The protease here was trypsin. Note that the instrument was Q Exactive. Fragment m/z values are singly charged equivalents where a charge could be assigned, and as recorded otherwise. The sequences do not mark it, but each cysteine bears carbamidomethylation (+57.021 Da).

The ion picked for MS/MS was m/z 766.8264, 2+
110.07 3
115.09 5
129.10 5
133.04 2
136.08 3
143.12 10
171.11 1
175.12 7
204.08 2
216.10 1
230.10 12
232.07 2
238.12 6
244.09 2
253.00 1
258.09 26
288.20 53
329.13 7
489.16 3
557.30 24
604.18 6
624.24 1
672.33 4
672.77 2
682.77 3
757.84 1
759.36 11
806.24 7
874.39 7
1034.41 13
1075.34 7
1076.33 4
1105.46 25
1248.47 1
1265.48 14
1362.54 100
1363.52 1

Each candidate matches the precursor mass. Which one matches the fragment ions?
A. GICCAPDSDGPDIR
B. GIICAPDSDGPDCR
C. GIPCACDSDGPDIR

Best fit: C
The number of matched b and y ions is 8 for A, 3 for B and 11 for C.

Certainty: 0.99
Annotation:
* 175.12 = y1 +R
* 288.20 = y2 +I
* 557.30 = y5 +GPD
* 672.33 = y6 +D
* 759.36 = y7 +S
* 874.39 = y8 +D
* 1034.41 = y9 +C
* 1105.46 = y10 +A
* 1265.48 = y11 +C
* 1362.54 = y12 +P
* 171.11 = b2 +GI
* 1248.47 = y11-NH3
* 624.24 = y11-H2O^2+
* 672.77 = y12-H2O^2+
* 143.12 = a2
* 204.08 = int CA-CO
* 230.10 = int PC-CO
* 232.07 = int CA
* 258.09 = int PC
* 329.13 = int PCA
* 489.16 = int PCAC
* 604.18 = int PCACD
* 133.04 = Imm-C(cam)